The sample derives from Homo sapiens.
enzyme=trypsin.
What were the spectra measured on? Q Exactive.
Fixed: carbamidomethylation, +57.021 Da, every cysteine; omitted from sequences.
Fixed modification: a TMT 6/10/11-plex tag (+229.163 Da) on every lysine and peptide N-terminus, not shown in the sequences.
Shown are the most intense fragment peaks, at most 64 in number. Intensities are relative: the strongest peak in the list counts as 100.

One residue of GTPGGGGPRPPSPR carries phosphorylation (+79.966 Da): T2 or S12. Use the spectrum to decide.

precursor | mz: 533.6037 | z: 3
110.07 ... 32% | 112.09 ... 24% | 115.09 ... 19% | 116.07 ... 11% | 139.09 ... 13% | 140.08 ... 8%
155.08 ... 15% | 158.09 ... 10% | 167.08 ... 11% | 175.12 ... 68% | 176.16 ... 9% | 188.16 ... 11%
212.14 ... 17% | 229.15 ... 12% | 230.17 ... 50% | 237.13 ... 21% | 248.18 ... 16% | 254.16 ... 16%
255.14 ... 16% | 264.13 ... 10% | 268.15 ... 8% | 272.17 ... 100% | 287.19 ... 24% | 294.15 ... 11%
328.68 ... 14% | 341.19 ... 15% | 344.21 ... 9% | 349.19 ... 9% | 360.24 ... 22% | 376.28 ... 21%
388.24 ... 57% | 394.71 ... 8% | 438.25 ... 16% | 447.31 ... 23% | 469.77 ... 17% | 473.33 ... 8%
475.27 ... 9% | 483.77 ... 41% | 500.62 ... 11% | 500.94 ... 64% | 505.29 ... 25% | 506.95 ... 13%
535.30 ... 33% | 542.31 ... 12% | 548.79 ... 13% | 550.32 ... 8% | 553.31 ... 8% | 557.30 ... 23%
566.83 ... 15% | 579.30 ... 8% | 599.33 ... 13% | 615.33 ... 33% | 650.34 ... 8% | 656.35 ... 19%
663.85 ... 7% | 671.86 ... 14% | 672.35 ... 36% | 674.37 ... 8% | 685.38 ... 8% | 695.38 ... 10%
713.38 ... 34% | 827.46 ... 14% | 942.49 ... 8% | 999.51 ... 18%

The peptide is GTPGGGGPRPPS[+79.9663]PR; the site is S12. The observation of b2 at 388.24, b9^2+ at 483.77 and b7 at 713.38 is consistent with S12 and inconsistent with T2.

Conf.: near certain, 99%
Labelled peaks:
  175.12 y1
  272.17 y2
  287.19 b1
  388.24 b2
  542.31 b4
  599.33 b5
  656.35 b6
  713.38 b7
  483.77 b9^2+
  158.09 y1-NH3
  254.16 y2-H2O
  255.14 y2-NH3
  341.19 y3-H3PO4
  438.25 y4-H3PO4
  535.30 y5-H3PO4
  268.15 y5-H3PO4^2+
  557.30 y12-H3PO4^2+
  615.33 b12-H3PO4^2+
  663.85 b13-H3PO4^2+
  360.24 a2
  685.38 a7
  500.94 precursor-H3PO4^3+
  155.08 int(PG)
  112.09 immonium R-NH3
  230.17 cleaved tag